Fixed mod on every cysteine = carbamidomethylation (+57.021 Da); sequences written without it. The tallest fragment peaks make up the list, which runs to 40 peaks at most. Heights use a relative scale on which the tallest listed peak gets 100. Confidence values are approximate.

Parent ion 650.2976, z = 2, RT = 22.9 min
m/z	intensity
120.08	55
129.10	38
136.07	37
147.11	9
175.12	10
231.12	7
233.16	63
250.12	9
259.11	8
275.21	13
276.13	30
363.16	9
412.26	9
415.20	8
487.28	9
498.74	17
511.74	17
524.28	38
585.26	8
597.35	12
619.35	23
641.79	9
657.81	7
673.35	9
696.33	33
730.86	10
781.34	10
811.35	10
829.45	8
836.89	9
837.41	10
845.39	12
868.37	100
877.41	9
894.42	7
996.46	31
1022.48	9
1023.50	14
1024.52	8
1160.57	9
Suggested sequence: [+26.0157]-NYKGDGDSVYR
Reliability: 80%
Other possibilities: none of these, probability 20%
Fragment annotation: y1 = 175.12 | y4 = 524.28 | y6 = 696.33 | y7 = 811.35 | y8 = 868.37 | y9 = 996.46 | y9^2 = 498.74 | b3-NH3 = 415.20 | a2 = 276.13 | precursor-NH3^2 = 641.79 | Y immonium = 136.07

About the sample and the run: Sample species: Flavobacterium johnsoniae UW101. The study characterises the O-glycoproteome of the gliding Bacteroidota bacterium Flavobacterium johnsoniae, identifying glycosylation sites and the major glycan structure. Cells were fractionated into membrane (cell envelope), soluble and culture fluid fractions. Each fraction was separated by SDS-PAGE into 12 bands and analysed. Enzymatic digestion was performed using trypsin. Run on Orbitrap Fusion Lumos.